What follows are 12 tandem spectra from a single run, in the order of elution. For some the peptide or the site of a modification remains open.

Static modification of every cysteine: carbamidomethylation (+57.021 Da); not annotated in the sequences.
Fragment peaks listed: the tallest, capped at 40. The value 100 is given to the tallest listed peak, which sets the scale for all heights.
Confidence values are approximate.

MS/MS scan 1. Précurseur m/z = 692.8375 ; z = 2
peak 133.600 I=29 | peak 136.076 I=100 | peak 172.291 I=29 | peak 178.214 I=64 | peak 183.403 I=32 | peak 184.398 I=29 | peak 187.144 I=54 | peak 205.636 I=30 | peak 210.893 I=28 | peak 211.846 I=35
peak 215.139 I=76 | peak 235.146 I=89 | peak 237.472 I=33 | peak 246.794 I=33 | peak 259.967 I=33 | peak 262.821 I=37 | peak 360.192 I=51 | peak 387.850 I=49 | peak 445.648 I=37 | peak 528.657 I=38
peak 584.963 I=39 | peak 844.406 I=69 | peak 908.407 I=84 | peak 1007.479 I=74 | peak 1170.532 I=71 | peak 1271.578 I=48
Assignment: ITYVNEEM(+15.99)IEK (strong, 90%)
Calculated monoisotopic mass: 1383.6592 Da
Mass error: +0.9 ppm
Backbone bonds with an ion: 4 of 10
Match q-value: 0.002
Neutral mass: 1383.660 Da
Fragment ions:
peak 133.600 I=29 (none) | peak 136.076 I=100 (imm. Y) | peak 172.291 I=29 (none) | peak 178.214 I=64 (none) | peak 183.403 I=32 (none) | peak 184.398 I=29 (none) | peak 187.144 I=54 (a2) | peak 205.636 I=30 (none) | peak 210.893 I=28 (none) | peak 211.846 I=35 (none)
peak 215.139 I=76 (b2) | peak 235.146 I=89 (none) | peak 237.472 I=33 (none) | peak 246.794 I=33 (none) | peak 259.967 I=33 (none) | peak 262.821 I=37 (none) | peak 360.192 I=51 (b3-H2O) | peak 387.850 I=49 (none) | peak 445.648 I=37 (none) | peak 528.657 I=38 (none)
peak 584.963 I=39 (none) | peak 844.406 I=69 (y7-CH4SO) | peak 908.407 I=84 (y7) | peak 1007.479 I=74 (y8) | peak 1170.532 I=71 (y9) | peak 1271.578 I=48 (y10)

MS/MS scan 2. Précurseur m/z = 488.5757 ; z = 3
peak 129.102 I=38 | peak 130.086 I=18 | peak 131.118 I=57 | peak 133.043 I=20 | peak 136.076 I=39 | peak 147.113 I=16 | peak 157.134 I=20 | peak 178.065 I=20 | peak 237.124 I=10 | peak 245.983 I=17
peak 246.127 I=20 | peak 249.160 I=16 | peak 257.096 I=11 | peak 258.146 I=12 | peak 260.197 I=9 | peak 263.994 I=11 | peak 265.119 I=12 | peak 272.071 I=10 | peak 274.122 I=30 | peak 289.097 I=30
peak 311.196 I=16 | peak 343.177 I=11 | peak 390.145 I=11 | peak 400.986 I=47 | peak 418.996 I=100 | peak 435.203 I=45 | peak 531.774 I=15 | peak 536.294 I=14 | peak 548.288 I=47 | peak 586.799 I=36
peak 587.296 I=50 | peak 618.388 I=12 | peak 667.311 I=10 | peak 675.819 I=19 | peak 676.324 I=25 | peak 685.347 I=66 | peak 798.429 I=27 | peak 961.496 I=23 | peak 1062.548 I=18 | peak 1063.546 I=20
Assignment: LCQTYIHLCQK (very strong, 99%)
Calculated monoisotopic mass: 1462.7061 Da
Mass error: -0.6 ppm
Backbone bonds with an ion: 9 of 10
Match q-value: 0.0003
Neutral mass: 1462.705 Da
Fragment ions:
peak 129.102 I=38 (y1-H2O) | peak 130.086 I=18 (y1-NH3) | peak 131.118 I=57 (none) | peak 133.043 I=20 (imm. C(cam)) | peak 136.076 I=39 (imm. Y) | peak 147.113 I=16 (y1) | peak 157.134 I=20 (none) | peak 178.065 I=20 (none) | peak 237.124 I=10 (int. TY-CO) | peak 245.983 I=17 (none)
peak 246.127 I=20 (a2) | peak 249.160 I=16 (none) | peak 257.096 I=11 (none) | peak 258.146 I=12 (y2-NH3) | peak 260.197 I=9 (none) | peak 263.994 I=11 (none) | peak 265.119 I=12 (int. TY) | peak 272.071 I=10 (none) | peak 274.122 I=30 (b2) | peak 289.097 I=30 (int. CQ)
peak 311.196 I=16 (none) | peak 343.177 I=11 (y5^2) | peak 390.145 I=11 (int. CQT) | peak 400.986 I=47 (none) | peak 418.996 I=100 (none) | peak 435.203 I=45 (y3) | peak 531.774 I=15 (y8^2) | peak 536.294 I=14 (none) | peak 548.288 I=47 (y4) | peak 586.799 I=36 (y9-H2O^2)
peak 587.296 I=50 (y9-NH3^2) | peak 618.388 I=12 (none) | peak 667.311 I=10 (y10-NH3^2) | peak 675.819 I=19 (y10^2) | peak 676.324 I=25 (y10^2 isotope) | peak 685.347 I=66 (y5) | peak 798.429 I=27 (y6) | peak 961.496 I=23 (y7) | peak 1062.548 I=18 (y8) | peak 1063.546 I=20 (y8 isotope)

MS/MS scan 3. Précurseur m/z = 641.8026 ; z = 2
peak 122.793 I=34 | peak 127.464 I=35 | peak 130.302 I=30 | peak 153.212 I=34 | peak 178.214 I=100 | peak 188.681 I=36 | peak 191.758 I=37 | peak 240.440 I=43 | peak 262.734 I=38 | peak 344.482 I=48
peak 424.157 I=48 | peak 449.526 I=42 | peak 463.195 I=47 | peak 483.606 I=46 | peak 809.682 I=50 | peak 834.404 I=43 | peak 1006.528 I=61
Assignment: M(+15.99)EFEQEVLNK (weak, 60%)
Neutral mass: 1281.591 Da
Fragment ions:
peak 122.793 I=34 (none) | peak 127.464 I=35 (none) | peak 130.302 I=30 (none) | peak 153.212 I=34 (none) | peak 178.214 I=100 (none) | peak 188.681 I=36 (none) | peak 191.758 I=37 (none) | peak 240.440 I=43 (none) | peak 262.734 I=38 (none) | peak 344.482 I=48 (none)
peak 424.157 I=48 (b3) | peak 449.526 I=42 (none) | peak 463.195 I=47 (none) | peak 483.606 I=46 (none) | peak 809.682 I=50 (none) | peak 834.404 I=43 (none) | peak 1006.528 I=61 (y8)

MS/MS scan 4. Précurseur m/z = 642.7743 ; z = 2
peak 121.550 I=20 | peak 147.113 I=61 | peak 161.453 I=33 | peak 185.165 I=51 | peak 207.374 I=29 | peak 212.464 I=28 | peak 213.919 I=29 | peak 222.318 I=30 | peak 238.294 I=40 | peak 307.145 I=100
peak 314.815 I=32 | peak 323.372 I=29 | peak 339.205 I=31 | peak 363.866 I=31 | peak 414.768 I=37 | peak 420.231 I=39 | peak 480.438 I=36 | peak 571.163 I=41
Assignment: EDDNDYLLCK (strong, 90%)
Calculated monoisotopic mass: 1283.5340 Da
Mass error: +0.1 ppm
Backbone bonds with an ion: 3 of 9
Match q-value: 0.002
Neutral mass: 1283.534 Da
Fragment ions:
peak 121.550 I=20 (none) | peak 147.113 I=61 (y1) | peak 161.453 I=33 (none) | peak 185.165 I=51 (none) | peak 207.374 I=29 (none) | peak 212.464 I=28 (none) | peak 213.919 I=29 (none) | peak 222.318 I=30 (none) | peak 238.294 I=40 (none) | peak 307.145 I=100 (y2)
peak 314.815 I=32 (none) | peak 323.372 I=29 (none) | peak 339.205 I=31 (none) | peak 363.866 I=31 (none) | peak 414.768 I=37 (none) | peak 420.231 I=39 (y3) | peak 480.438 I=36 (none) | peak 571.163 I=41 (b5-H2O)

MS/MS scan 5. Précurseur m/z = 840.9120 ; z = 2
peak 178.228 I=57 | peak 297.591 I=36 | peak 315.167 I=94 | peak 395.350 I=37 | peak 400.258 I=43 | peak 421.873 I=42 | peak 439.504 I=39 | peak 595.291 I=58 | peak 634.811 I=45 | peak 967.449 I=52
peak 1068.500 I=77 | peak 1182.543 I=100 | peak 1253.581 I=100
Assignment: SGIGIANTSADVGNYNK (strong, 90%)
Calculated monoisotopic mass: 1679.8115 Da
Mass error: -1.2 ppm
Backbone bonds with an ion: 6 of 16
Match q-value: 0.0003
Neutral mass: 1679.809 Da
Fragment ions:
peak 178.228 I=57 (none) | peak 297.591 I=36 (none) | peak 315.167 I=94 (b4) | peak 395.350 I=37 (none) | peak 400.258 I=43 (none) | peak 421.873 I=42 (none) | peak 439.504 I=39 (none) | peak 595.291 I=58 (y5) | peak 634.811 I=45 (none) | peak 967.449 I=52 (y9)
peak 1068.500 I=77 (y10) | peak 1182.543 I=100 (y11) | peak 1253.581 I=100 (y12)

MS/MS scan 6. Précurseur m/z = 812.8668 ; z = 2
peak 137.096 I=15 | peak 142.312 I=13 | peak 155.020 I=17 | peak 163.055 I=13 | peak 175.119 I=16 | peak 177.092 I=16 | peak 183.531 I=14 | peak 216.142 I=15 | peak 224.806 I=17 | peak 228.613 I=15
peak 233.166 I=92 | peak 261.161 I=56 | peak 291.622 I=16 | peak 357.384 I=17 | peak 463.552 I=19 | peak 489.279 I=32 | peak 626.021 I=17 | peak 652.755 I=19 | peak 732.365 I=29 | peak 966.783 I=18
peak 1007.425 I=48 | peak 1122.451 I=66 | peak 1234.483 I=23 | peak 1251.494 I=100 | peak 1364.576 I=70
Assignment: IFIEDCDNEVNTR (very strong, 99%)
Calculated monoisotopic mass: 1623.7199 Da
Mass error: -0.5 ppm
Backbone bonds with an ion: 7 of 12
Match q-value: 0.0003
Neutral mass: 1623.719 Da
Fragment ions:
peak 137.096 I=15 (none) | peak 142.312 I=13 (none) | peak 155.020 I=17 (none) | peak 163.055 I=13 (none) | peak 175.119 I=16 (y1) | peak 177.092 I=16 (none) | peak 183.531 I=14 (none) | peak 216.142 I=15 (none) | peak 224.806 I=17 (none) | peak 228.613 I=15 (none)
peak 233.166 I=92 (a2) | peak 261.161 I=56 (b2) | peak 291.622 I=16 (none) | peak 357.384 I=17 (none) | peak 463.552 I=19 (none) | peak 489.279 I=32 (y4) | peak 626.021 I=17 (none) | peak 652.755 I=19 (none) | peak 732.365 I=29 (y6) | peak 966.783 I=18 (none)
peak 1007.425 I=48 (b8) | peak 1122.451 I=66 (y9) | peak 1234.483 I=23 (none) | peak 1251.494 I=100 (y10) | peak 1364.576 I=70 (y11)

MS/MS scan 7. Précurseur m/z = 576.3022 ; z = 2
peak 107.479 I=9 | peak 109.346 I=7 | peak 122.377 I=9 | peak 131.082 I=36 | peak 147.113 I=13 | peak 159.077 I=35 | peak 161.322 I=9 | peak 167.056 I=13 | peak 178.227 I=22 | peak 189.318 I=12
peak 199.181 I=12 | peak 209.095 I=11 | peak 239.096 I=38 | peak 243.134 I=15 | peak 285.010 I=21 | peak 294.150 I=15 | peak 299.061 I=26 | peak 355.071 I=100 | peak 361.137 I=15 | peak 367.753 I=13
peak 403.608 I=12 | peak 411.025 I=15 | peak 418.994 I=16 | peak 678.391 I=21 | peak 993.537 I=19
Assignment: SASDIASIIM(+15.99)K (very strong, 99%)
Calculated monoisotopic mass: 1150.5904 Da
Mass error: -0.5 ppm
Backbone bonds with an ion: 5 of 10
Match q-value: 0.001
Neutral mass: 1150.590 Da
Fragment ions:
peak 107.479 I=9 (none) | peak 109.346 I=7 (none) | peak 122.377 I=9 (none) | peak 131.082 I=36 (a2) | peak 147.113 I=13 (y1) | peak 159.077 I=35 (b2) | peak 161.322 I=9 (none) | peak 167.056 I=13 (none) | peak 178.227 I=22 (none) | peak 189.318 I=12 (none)
peak 199.181 I=12 (none) | peak 209.095 I=11 (none) | peak 239.096 I=38 (none) | peak 243.134 I=15 (none) | peak 285.010 I=21 (none) | peak 294.150 I=15 (y2) | peak 299.061 I=26 (none) | peak 355.071 I=100 (none) | peak 361.137 I=15 (b4) | peak 367.753 I=13 (none)
peak 403.608 I=12 (none) | peak 411.025 I=15 (none) | peak 418.994 I=16 (none) | peak 678.391 I=21 (y6) | peak 993.537 I=19 (y9)

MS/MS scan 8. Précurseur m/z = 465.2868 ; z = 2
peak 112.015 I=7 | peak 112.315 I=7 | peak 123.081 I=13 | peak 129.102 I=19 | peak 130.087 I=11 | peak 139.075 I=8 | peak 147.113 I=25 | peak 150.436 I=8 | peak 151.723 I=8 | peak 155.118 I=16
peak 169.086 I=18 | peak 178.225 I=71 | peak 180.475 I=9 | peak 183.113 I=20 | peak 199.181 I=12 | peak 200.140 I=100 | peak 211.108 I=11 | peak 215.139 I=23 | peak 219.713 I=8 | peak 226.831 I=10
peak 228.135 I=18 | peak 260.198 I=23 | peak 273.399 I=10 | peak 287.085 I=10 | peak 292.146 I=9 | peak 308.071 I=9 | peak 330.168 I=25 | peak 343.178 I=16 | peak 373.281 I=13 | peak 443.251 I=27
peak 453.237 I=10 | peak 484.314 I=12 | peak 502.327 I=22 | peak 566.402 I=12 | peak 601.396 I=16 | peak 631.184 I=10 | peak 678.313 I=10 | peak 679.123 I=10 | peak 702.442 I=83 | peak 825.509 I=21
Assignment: NLTVELIK (very strong, 99%)
Calculated monoisotopic mass: 928.5593 Da
Mass error: -0.3 ppm
Backbone bonds with an ion: 6 of 7
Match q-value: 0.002
Neutral mass: 928.559 Da
Fragment ions:
peak 112.015 I=7 (none) | peak 112.315 I=7 (none) | peak 123.081 I=13 (none) | peak 129.102 I=19 (y1-H2O) | peak 130.087 I=11 (y1-NH3) | peak 139.075 I=8 (none) | peak 147.113 I=25 (y1) | peak 150.436 I=8 (none) | peak 151.723 I=8 (none) | peak 155.118 I=16 (none)
peak 169.086 I=18 (none) | peak 178.225 I=71 (none) | peak 180.475 I=9 (none) | peak 183.113 I=20 (none) | peak 199.181 I=12 (none) | peak 200.140 I=100 (a2) | peak 211.108 I=11 (b2-NH3) | peak 215.139 I=23 (int. LT) | peak 219.713 I=8 (none) | peak 226.831 I=10 (none)
peak 228.135 I=18 (b2) | peak 260.198 I=23 (y2) | peak 273.399 I=10 (none) | peak 287.085 I=10 (none) | peak 292.146 I=9 (none) | peak 308.071 I=9 (none) | peak 330.168 I=25 (int. TVE) | peak 343.178 I=16 (none) | peak 373.281 I=13 (y3) | peak 443.251 I=27 (int. LTVE)
peak 453.237 I=10 (none) | peak 484.314 I=12 (y4-H2O) | peak 502.327 I=22 (y4) | peak 566.402 I=12 (none) | peak 601.396 I=16 (y5) | peak 631.184 I=10 (none) | peak 678.313 I=10 (none) | peak 679.123 I=10 (none) | peak 702.442 I=83 (y6) | peak 825.509 I=21 (none)

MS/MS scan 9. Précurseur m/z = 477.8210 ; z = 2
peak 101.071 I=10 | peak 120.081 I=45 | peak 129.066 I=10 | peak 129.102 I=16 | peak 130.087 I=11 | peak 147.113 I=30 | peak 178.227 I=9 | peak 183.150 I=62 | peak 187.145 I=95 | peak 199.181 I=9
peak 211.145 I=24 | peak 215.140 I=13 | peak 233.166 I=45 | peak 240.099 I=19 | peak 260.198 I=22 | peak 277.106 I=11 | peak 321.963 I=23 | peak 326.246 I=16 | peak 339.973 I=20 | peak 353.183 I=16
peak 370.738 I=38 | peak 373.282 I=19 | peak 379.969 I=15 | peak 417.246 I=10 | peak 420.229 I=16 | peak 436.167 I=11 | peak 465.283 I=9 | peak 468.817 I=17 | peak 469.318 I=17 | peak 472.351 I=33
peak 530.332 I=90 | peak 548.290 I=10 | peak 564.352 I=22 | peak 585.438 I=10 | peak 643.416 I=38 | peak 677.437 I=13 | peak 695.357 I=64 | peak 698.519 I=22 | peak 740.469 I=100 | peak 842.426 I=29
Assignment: QQLIVILK (very strong, 99%)
Calculated monoisotopic mass: 953.6274 Da
Mass error: +0.1 ppm
Backbone bonds with an ion: 6 of 7
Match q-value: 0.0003
Neutral mass: 953.627 Da
Fragment ions:
peak 101.071 I=10 (a1) | peak 120.081 I=45 (none) | peak 129.066 I=10 (none) | peak 129.102 I=16 (y1-H2O) | peak 130.087 I=11 (y1-NH3) | peak 147.113 I=30 (y1) | peak 178.227 I=9 (none) | peak 183.150 I=62 (none) | peak 187.145 I=95 (none) | peak 199.181 I=9 (none)
peak 211.145 I=24 (none) | peak 215.140 I=13 (none) | peak 233.166 I=45 (none) | peak 240.099 I=19 (b2-NH3) | peak 260.198 I=22 (y2) | peak 277.106 I=11 (none) | peak 321.963 I=23 (none) | peak 326.246 I=16 (int. LIV) | peak 339.973 I=20 (none) | peak 353.183 I=16 (b3-NH3)
peak 370.738 I=38 (none) | peak 373.282 I=19 (y3) | peak 379.969 I=15 (none) | peak 417.246 I=10 (none) | peak 420.229 I=16 (none) | peak 436.167 I=11 (none) | peak 465.283 I=9 (b4-H2O) | peak 468.817 I=17 (prec-H2O^2) | peak 469.318 I=17 (prec-H2O^2 isotope) | peak 472.351 I=33 (y4)
peak 530.332 I=90 (none) | peak 548.290 I=10 (none) | peak 564.352 I=22 (b5-H2O) | peak 585.438 I=10 (y5) | peak 643.416 I=38 (none) | peak 677.437 I=13 (b6-H2O) | peak 695.357 I=64 (none) | peak 698.519 I=22 (y6) | peak 740.469 I=100 (none) | peak 842.426 I=29 (none)
Probable co-eluting peptide: TIPILIER/2 at m/z 477.80, with b2 (215.14); y3 (417.25); y4 (530.33); y5 (643.42); y6 (740.47)

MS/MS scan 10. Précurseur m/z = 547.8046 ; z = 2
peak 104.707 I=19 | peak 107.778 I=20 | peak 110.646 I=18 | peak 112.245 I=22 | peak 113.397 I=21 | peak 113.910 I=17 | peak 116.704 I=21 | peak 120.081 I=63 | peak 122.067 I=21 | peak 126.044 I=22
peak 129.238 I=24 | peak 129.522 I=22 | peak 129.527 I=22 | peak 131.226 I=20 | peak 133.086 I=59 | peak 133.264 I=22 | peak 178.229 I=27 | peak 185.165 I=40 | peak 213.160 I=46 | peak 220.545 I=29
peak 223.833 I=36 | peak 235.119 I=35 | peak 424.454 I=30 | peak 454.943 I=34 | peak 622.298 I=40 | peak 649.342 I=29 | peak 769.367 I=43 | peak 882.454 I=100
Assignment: VLLFSQMTR (strong, 90%)
Calculated monoisotopic mass: 1093.5954 Da
Mass error: -0.7 ppm
Backbone bonds with an ion: 3 of 8
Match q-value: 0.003
Neutral mass: 1093.595 Da
Fragment ions:
peak 104.707 I=19 (none) | peak 107.778 I=20 (none) | peak 110.646 I=18 (none) | peak 112.245 I=22 (none) | peak 113.397 I=21 (none) | peak 113.910 I=17 (none) | peak 116.704 I=21 (none) | peak 120.081 I=63 (imm. F) | peak 122.067 I=21 (none) | peak 126.044 I=22 (none)
peak 129.238 I=24 (none) | peak 129.522 I=22 (none) | peak 129.527 I=22 (none) | peak 131.226 I=20 (none) | peak 133.086 I=59 (none) | peak 133.264 I=22 (none) | peak 178.229 I=27 (none) | peak 185.165 I=40 (a2) | peak 213.160 I=46 (b2) | peak 220.545 I=29 (none)
peak 223.833 I=36 (none) | peak 235.119 I=35 (none) | peak 424.454 I=30 (none) | peak 454.943 I=34 (none) | peak 622.298 I=40 (y5) | peak 649.342 I=29 (none) | peak 769.367 I=43 (y6) | peak 882.454 I=100 (y7)

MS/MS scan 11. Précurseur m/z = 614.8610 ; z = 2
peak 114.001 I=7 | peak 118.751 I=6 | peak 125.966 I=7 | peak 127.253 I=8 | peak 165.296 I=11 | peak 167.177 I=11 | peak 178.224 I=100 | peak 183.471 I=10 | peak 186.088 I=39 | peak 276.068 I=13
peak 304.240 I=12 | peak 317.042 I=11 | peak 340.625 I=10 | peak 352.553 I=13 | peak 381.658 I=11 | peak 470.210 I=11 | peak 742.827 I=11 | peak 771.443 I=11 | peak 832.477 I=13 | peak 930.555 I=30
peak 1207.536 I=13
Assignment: ANIVLISEEIK (weak, 60%)
Neutral mass: 1227.707 Da
Fragment ions:
peak 114.001 I=7 (none) | peak 118.751 I=6 (none) | peak 125.966 I=7 (none) | peak 127.253 I=8 (none) | peak 165.296 I=11 (none) | peak 167.177 I=11 (none) | peak 178.224 I=100 (none) | peak 183.471 I=10 (none) | peak 186.088 I=39 (b2) | peak 276.068 I=13 (none)
peak 304.240 I=12 (none) | peak 317.042 I=11 (none) | peak 340.625 I=10 (none) | peak 352.553 I=13 (none) | peak 381.658 I=11 (none) | peak 470.210 I=11 (none) | peak 742.827 I=11 (none) | peak 771.443 I=11 (none) | peak 832.477 I=13 (none) | peak 930.555 I=30 (y8)
peak 1207.536 I=13 (none)

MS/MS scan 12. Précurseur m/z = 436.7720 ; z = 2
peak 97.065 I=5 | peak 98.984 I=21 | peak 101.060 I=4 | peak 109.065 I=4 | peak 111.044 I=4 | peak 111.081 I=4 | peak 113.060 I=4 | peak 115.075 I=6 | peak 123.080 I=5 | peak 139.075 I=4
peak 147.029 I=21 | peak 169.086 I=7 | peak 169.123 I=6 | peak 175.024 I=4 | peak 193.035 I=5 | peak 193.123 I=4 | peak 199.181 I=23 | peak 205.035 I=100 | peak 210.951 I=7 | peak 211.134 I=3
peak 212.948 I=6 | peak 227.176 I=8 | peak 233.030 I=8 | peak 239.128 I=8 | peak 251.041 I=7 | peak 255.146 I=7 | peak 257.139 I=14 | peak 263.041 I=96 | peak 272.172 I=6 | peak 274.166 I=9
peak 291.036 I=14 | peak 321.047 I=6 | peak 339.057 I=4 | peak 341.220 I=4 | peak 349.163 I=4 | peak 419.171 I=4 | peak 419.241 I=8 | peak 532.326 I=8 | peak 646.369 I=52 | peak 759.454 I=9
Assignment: LLNLFPR (very strong, 98%)
Calculated monoisotopic mass: 871.5280 Da
Mass error: +1.7 ppm
Backbone bonds with an ion: 5 of 6
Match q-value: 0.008
Neutral mass: 871.529 Da
Fragment ions:
peak 97.065 I=5 (none) | peak 98.984 I=21 (none) | peak 101.060 I=4 (none) | peak 109.065 I=4 (none) | peak 111.044 I=4 (none) | peak 111.081 I=4 (none) | peak 113.060 I=4 (none) | peak 115.075 I=6 (none) | peak 123.080 I=5 (none) | peak 139.075 I=4 (none)
peak 147.029 I=21 (none) | peak 169.086 I=7 (none) | peak 169.123 I=6 (none) | peak 175.024 I=4 (none) | peak 193.035 I=5 (none) | peak 193.123 I=4 (none) | peak 199.181 I=23 (a2) | peak 205.035 I=100 (none) | peak 210.951 I=7 (none) | peak 211.134 I=3 (none)
peak 212.948 I=6 (none) | peak 227.176 I=8 (b2) | peak 233.030 I=8 (none) | peak 239.128 I=8 (none) | peak 251.041 I=7 (none) | peak 255.146 I=7 (y2-NH3) | peak 257.139 I=14 (none) | peak 263.041 I=96 (none) | peak 272.172 I=6 (y2) | peak 274.166 I=9 (none)
peak 291.036 I=14 (none) | peak 321.047 I=6 (none) | peak 339.057 I=4 (none) | peak 341.220 I=4 (b3) | peak 349.163 I=4 (none) | peak 419.171 I=4 (none) | peak 419.241 I=8 (y3) | peak 532.326 I=8 (y4) | peak 646.369 I=52 (y5) | peak 759.454 I=9 (y6)

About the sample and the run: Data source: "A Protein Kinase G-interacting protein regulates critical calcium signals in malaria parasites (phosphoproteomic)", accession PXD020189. Sample origin: Plasmodium berghei ANKA. Recorded for this sample: strain: ANKA. The proteins had been digested by trypsin. Instrument | Orbitrap Fusion Lumos.